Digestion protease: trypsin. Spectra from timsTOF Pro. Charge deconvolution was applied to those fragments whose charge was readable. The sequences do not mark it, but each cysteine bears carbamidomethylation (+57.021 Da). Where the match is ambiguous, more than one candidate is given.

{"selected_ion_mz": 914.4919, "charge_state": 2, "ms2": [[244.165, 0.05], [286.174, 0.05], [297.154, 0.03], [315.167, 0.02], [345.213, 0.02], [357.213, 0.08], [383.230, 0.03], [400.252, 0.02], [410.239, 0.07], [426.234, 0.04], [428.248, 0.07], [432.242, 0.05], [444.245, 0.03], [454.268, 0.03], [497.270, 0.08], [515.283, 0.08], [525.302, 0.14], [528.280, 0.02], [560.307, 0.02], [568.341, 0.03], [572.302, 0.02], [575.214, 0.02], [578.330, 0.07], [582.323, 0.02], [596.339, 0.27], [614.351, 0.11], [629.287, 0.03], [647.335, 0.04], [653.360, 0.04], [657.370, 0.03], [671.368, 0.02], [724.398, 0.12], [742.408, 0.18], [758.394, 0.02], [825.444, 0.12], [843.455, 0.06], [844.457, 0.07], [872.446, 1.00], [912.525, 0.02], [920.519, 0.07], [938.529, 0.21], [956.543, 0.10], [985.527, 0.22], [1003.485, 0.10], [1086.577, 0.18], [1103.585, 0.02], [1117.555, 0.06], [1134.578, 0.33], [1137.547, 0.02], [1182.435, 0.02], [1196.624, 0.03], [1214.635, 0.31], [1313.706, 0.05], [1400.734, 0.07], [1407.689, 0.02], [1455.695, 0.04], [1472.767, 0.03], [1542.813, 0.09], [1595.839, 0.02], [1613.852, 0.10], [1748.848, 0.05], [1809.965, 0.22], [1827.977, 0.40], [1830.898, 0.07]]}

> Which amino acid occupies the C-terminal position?
Lysine, symbol K.

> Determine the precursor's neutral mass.
A neutral mass of 1826.969 Da follows from (m/z − 1.00728) × 2.

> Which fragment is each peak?
244.165	y2 +PK
345.213	y3 +T
432.242	y4 +S
560.307	y5 +Q
647.335	y6 +S
872.446	y8 +PQ
985.527	y9 +L
1086.577	y10 +T
1214.635	y11 +Q
1313.706	y12 +V
1400.734	y13 +S
1542.813	y15 +AA
1613.852	y16 +A
286.174	b3 +TIA
357.213	b4 +A
428.248	b5 +A
515.283	b6 +S
614.351	b7 +V
742.408	b8 +Q
843.455	b9 +T
956.543	b10 +L
1196.624	y11-H2O
1595.839	y16-H2O
410.239	b5-H2O
497.270	b6-H2O
596.339	b7-H2O
724.398	b8-H2O
825.444	b9-H2O
938.529	b10-H2O
400.252	a5
1827.977	p
297.154	internal-SVQ-H2O
315.167	internal-SVQ
426.234	internal-LPQS
629.287	internal-PQSQST

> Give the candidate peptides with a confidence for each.
TIAAASVQTLPQSQSTPK
Probability: 0.99

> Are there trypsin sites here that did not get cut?
No, none.

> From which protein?
POU domain, class 2, transcription factor 1 (Pou2f1, P25425), residues 256 to 273.

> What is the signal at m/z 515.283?
m/z 515.283 is labelled b6, which refers to the first 6 residues (TIAAAS), charge 1+.